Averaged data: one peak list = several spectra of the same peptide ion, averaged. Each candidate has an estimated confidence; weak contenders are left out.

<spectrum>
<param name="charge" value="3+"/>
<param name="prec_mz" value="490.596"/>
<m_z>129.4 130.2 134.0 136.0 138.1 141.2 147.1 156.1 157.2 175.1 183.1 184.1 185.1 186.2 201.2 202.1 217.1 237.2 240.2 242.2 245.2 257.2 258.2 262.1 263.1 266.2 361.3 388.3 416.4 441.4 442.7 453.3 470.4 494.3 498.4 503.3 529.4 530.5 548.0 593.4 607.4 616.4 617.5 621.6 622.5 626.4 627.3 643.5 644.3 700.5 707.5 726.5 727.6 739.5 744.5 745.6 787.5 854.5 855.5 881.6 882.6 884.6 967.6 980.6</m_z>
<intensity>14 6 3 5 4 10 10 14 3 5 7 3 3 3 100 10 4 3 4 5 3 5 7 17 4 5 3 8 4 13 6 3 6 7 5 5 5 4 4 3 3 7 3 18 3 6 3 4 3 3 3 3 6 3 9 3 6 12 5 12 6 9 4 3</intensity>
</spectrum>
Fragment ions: 147.1 = y1 | 201.2 = a2 | 257.2 = y2-18 | 388.3 = y3 | 441.4 = y7^2 | 503.3 = y4 | 548.0 = y9^2 | 616.4 = y5 | 617.5 = y5+i | 621.6 = y10^2 | 744.5 = y6 | 745.6 = y6+i | 854.5 = b7 | 855.5 = b7+i | 881.6 = y7 | 882.6 = y7+i | 967.6 = b8 | 980.6 = y8
First choice: DIFNVHQLDLQK, 99%
Modified residues: none; Share of listed intensity explained: 48%; Backbone bonds with an ion: 9 of 11; Order not shown by the fragments: D1-I2, L10-Q11

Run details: Sample organism: Zea mays. Fragmentation: HCD. Fragment tolerance: 0.5 m/z.